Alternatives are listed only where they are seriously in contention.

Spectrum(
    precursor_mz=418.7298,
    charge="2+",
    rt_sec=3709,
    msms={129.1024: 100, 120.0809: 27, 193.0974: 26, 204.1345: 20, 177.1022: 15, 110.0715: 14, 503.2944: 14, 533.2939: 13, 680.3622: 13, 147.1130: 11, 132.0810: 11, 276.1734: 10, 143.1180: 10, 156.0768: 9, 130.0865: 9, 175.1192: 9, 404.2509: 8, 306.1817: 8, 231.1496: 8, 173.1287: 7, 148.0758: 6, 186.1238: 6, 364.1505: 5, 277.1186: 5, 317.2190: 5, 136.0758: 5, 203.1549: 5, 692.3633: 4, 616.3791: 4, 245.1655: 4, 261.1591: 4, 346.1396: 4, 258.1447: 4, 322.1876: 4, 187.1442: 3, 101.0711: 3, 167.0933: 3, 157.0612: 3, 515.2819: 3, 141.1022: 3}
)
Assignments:
120.08	imm. F
129.10	a_1
130.09	y_1-NH3
147.11	y_1
186.12	y_2-H2O
204.13	y_2
258.14	y_5-H2O++
276.17	a_2
277.12	int(FE)
317.22	y_3
346.14	int(FES-H2O)
364.15	int(FES)
404.25	y_4
515.28	y_5-H2O
533.29	y_5
680.36	y_6
Sequences that fit:
1. (+57.02)-VFESIGK (0.85)
2. anything else (0.15)
Calculated monoisotopic mass: 835.4440 Da | Intensity explained: 57% | Protein: Prohibitin 1 (PHB1, P35232) | Observed mass: 835.445 Da

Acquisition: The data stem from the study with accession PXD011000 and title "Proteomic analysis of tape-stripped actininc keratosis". The sample is from Homo sapiens. The peptides come from proteins digested with trypsin. Instrument and fragmentation method: Q Exactive, HCD.